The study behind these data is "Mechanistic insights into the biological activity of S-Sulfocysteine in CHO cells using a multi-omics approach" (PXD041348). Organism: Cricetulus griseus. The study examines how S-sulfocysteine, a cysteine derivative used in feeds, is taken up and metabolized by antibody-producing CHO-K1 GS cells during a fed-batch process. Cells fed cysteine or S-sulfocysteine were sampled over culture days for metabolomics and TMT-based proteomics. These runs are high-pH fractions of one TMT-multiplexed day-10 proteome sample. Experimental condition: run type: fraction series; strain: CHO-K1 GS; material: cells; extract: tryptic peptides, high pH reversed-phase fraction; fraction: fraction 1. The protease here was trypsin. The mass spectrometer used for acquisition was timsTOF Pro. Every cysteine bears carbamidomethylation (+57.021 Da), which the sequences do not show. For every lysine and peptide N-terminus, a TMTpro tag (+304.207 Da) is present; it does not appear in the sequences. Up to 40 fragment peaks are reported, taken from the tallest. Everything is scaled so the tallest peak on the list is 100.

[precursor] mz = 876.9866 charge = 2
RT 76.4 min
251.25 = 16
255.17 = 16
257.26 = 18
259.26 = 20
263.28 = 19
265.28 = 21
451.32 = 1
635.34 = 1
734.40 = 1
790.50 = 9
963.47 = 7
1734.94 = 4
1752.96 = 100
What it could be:
1. SENVNDPELK, probability 0.90
Modifications: only the fixed ones; Chemical formula: C63[13C]14H127N15[15N]4O26; Share of listed intensity explained: 51%; Backbone bonds with an ion: 3 of 9; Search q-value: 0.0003; Observed mass: 1751.959 Da; Residues the ladder does not order: S1-V4, N5-D6, P7-L9
Peak labels: 451.32 y1 | 734.40 b4 | 790.50 y4 | 963.47 b6 | 1752.96 precursor